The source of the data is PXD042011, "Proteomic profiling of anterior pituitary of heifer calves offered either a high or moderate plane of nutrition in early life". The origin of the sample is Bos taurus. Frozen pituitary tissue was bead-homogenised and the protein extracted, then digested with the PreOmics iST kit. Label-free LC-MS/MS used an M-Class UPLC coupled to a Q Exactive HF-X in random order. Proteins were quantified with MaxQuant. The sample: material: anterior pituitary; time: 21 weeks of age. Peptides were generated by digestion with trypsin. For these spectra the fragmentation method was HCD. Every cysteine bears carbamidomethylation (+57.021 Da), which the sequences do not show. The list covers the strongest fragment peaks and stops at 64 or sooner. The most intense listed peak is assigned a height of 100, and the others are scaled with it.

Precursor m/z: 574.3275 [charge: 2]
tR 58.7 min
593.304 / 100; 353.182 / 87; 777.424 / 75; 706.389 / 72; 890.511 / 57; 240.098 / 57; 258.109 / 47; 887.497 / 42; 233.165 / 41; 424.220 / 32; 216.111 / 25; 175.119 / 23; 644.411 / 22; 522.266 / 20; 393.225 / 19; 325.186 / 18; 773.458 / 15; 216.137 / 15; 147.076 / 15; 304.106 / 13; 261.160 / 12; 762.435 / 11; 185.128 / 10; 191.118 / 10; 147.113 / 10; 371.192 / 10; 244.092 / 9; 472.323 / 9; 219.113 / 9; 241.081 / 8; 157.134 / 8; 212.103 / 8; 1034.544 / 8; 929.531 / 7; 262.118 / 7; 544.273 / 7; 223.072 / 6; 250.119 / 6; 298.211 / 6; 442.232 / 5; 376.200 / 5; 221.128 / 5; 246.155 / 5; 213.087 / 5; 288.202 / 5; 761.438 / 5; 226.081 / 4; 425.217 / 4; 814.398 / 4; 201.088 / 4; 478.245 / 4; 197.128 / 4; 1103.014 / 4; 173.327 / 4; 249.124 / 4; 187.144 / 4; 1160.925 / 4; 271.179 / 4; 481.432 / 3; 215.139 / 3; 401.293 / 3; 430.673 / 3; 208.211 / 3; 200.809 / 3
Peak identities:
y1 +R: 175.119
y2 +I: 288.202
y3 +I: 401.293
y4 +A: 472.323
y6 +AT: 644.411
y7 +E: 773.458
y8 +N: 887.497
y9 +F: 1034.544
b2 +LF: 261.160
y2-NH3: 271.179
a2: 233.165
Proposed sequence: LFNEATAIIR (confidence 0.99)
Modifications: none
Chemical formula: C52H86N14O15
Cleavages seen: 8 of 9
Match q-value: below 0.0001
Neutral mass: 1146.640 Da
Order taken from the database: A5-T6